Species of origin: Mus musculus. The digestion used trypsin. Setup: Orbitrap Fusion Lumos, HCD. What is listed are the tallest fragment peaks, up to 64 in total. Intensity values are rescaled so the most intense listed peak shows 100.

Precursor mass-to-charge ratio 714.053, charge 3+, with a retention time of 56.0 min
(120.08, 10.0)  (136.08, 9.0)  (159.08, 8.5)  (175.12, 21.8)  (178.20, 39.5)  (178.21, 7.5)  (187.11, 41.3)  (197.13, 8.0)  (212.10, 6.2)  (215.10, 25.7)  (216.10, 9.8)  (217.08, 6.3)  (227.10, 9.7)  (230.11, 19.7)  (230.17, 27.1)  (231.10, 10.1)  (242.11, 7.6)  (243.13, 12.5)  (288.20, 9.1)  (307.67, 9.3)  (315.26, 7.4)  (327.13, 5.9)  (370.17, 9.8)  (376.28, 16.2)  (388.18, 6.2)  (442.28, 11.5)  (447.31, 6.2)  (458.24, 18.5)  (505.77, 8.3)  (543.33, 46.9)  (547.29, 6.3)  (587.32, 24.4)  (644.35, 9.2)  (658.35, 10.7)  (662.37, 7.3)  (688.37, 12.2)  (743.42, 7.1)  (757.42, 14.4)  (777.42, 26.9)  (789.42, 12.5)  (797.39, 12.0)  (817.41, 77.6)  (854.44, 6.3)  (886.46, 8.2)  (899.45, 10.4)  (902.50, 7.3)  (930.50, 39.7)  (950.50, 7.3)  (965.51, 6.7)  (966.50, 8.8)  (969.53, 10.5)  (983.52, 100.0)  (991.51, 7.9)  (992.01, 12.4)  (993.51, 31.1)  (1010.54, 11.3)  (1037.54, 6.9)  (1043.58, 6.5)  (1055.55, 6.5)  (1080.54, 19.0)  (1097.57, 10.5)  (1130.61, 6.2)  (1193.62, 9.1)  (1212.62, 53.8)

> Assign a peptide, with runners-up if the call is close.
#1 (tmt)-IEDTEIISPVAERPGER (0.99)

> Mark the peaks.
y1 175.12 | int PV 197.13 | int DT 217.08 | cleaved tag 230.17 | int TE 231.10 | int EI 243.13 | y5^2+ 307.67 | a1 315.26 | y4 458.24 | y9^2+ 505.77 | b3 587.32 | y12^2+ 662.37 | b4 688.37 | y14^2+ 777.42 | a5 789.42 | y7-NH3 797.39 | b5 817.41 | y16^2+ 899.45 | a6 902.50 | b6 930.50 | b16^2+ 983.52 | y9-NH3 993.51 | y9 1010.54 | b7 1043.58 | y10-NH3 1080.54 | y10 1097.57 | b8 1130.61 | y11-NH3 1193.62